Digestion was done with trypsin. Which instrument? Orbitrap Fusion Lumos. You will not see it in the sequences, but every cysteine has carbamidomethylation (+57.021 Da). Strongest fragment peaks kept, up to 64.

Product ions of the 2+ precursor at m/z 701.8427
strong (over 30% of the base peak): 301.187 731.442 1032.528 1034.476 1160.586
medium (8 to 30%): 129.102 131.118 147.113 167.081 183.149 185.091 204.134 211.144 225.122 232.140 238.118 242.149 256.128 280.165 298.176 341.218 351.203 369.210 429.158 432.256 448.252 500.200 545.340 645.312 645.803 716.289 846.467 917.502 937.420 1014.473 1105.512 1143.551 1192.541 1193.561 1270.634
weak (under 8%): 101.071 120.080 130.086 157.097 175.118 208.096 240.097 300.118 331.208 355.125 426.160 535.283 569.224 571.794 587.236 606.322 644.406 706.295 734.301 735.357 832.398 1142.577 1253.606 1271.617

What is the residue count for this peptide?
14 residues long.

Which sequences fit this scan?
LPSAPSDEASFPGK 0.99

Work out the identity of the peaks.
y1 (147.113), y2 (204.134), y3 (301.187), y4 (448.252), y5 (535.283), y6 (606.322), y7 (735.357), y9 (937.420), y10 (1034.476), y11 (1105.512), y12 (1192.541), y13^2+ (645.312), b2 (211.144), b3 (298.176), b4 (369.210), y1-H2O (129.102), y1-NH3 (130.086), b3-H2O (280.165), b4-H2O (351.203), a2 (183.149), a4 (341.218), PSA-H2O internal (238.118), PSA internal (256.128), PSD internal (300.118), PSDE internal (429.158), PSDEA internal (500.200), imm. F (120.080)

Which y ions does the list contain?
y1, y2, y3, y4, y5, y6, y7, y9, y10, y11, y12 and y13.

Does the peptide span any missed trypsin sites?
No missed sites.